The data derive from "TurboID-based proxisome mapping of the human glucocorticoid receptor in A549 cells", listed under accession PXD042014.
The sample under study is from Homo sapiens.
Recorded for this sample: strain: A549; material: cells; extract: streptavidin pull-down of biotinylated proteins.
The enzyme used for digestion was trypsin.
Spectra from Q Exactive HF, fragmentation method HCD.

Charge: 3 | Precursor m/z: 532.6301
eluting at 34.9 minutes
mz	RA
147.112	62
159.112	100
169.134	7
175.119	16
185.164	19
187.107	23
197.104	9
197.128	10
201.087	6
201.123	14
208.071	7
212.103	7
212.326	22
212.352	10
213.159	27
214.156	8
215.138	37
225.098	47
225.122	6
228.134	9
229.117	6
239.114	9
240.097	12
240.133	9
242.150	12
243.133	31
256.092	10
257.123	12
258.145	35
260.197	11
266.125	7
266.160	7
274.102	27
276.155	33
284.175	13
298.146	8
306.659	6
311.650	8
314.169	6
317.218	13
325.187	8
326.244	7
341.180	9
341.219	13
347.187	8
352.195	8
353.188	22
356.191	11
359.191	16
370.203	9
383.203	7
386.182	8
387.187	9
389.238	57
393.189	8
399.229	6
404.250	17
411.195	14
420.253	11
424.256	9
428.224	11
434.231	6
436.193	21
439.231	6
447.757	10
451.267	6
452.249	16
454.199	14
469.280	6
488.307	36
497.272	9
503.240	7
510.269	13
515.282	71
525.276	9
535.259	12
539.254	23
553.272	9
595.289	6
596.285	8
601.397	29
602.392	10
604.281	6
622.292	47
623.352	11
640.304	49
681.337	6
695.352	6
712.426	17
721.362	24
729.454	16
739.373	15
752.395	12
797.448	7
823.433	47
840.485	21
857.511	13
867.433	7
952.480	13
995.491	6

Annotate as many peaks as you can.
159.11 -> a2 | 147.11 -> y1 | 389.24 -> y3 | 640.30 -> b6 | 225.10 -> internal SH | 622.29 -> b6-H2O | 488.31 -> y4 | 258.15 -> y2-H2O | 276.16 -> y2 | 601.40 -> y5 | 213.16 -> internal LV | 721.36 -> b7-H2O | 539.25 -> b5 | 187.11 -> b2 | 840.49 -> y7-NH3 | 185.16 -> internal LV-CO | 712.43 -> y6-NH3 | 729.45 -> y6 | 739.37 -> b7 | 411.20 -> b4 | 201.12 -> internal TV | 857.51 -> y7 | 341.22 -> internal QLV | 257.12 -> internal QQ | 242.15 -> internal QL | 356.19 -> internal VQQ | 420.25 -> y7-H2O^2 | 228.13 -> internal VQ | 197.10 -> internal SH-CO | 311.65 -> b6-H2O^2 | 214.16 -> internal QL-CO | 393.19 -> b4-H2O | 266.13 -> internal HQ | 867.43 -> b8 | 383.20 -> a4 | 326.24 -> internal LVL | 469.28 -> internal VQQL | 995.49 -> b9

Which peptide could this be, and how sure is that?
  SVSHQTVQQLVLEK, 99%
Likely co-fragmented peptide: LEAEIATYR, 2+, precursor 533.28. Ions: 175.12 -> y1 | 243.13 -> b2 | 314.17 -> b3 | 439.23 -> y3 | 510.27 -> y4 | 623.35 -> y5 | 752.40 -> y6 | 823.43 -> y7